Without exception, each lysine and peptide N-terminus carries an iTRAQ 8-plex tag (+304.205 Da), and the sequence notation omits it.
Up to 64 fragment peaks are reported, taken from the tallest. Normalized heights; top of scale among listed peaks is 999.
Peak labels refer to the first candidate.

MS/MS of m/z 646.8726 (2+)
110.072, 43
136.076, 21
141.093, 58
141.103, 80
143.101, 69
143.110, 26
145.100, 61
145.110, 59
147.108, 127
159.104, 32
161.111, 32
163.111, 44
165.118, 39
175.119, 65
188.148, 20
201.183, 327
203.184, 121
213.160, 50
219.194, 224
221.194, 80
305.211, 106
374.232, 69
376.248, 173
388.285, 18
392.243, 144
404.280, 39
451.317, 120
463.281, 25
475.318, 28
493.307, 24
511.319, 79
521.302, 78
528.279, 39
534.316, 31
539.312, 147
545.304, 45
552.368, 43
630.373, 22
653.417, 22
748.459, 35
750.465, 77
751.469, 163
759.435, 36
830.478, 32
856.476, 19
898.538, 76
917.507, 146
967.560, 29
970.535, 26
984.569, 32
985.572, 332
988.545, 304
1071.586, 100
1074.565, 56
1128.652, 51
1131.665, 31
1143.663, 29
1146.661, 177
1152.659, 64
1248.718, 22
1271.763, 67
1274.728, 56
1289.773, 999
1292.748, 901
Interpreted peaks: 175.119 = y1, 305.211 = intact tag, 376.248 = b1, 463.281 = b2, 528.279 = y5-17, 534.316 = b3, 545.304 = y5, 748.459 = b5, 759.435 = y7, 830.478 = y8, 917.507 = y9, 1292.748 = precursor
ID: ASAITPSVSR, probability 0.65 or another sequence or form, probability 0.35
Observed mass: 1291.731 Da

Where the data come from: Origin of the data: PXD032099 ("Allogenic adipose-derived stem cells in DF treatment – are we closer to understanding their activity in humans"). The biological material was derived from Homo sapiens. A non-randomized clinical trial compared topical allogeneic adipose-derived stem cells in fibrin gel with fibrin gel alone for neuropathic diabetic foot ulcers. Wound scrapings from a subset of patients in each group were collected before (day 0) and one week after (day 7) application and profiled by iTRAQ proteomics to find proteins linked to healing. Sample details: material: wound scraping; clinical group: neuropathic diabetic foot ulcer. Proteolysis: trypsin. Recorded on Q Exactive. These are deconvoluted peaks, so an ion of higher charge, the precursor included, can appear at its 1+ m/z.